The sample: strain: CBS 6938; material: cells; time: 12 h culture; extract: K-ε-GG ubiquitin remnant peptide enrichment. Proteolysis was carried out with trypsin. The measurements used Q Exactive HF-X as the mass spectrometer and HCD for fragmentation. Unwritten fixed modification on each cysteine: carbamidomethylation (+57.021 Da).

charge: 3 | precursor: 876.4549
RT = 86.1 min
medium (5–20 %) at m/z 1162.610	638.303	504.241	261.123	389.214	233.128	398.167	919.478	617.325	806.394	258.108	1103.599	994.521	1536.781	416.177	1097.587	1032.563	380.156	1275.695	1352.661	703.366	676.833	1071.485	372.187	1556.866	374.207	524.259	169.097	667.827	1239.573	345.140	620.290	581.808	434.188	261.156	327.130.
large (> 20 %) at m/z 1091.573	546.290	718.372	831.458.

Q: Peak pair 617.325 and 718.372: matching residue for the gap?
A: Measured gap 101.047 versus residue mass 101.048: a match to threonine (T).

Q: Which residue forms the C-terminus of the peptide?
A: Lysine, symbol K.

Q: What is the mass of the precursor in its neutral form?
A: Neutral mass: 2626.343 Da; formula: (m/z − 1.00728) × 3.

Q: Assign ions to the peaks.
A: {"AP internal": 169.097, "PY-CO internal": 233.128, "b3-H2O": 258.108, "PY internal": 261.123, "y3": 261.156, "b4-H2O": 345.140, "y4-NH3": 372.187, "PYL internal": 374.207, "y4": 389.214, "b5-H2O": 416.177, "b5": 434.188, "y5": 504.241, "PAFAH internal": 524.259, "y10(2+)": 546.290, "y11(2+)": 581.808, "y6": 617.325, "b13(2+)": 620.290, "PAFAHN internal": 638.303, "b14-H2O(2+)": 667.827, "b14(2+)": 676.833, "PYLTLD internal": 703.366, "y7": 718.372, "y8": 831.458, "y9": 994.521, "b11": 1071.485, "y10": 1091.573, "y21(2+)": 1097.587, "y11": 1162.610, "b13": 1239.573, "y12": 1275.695, "b14": 1352.661, "b16": 1536.781, "y15": 1556.866}

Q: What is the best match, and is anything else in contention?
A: SSTSAPAFAHNPALLAPYLTLDQGGK
P(correct): 99%

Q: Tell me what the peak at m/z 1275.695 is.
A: m/z 1275.695 = y12; the last 12 residues (LAPYLTLDQGGK), charge 1+.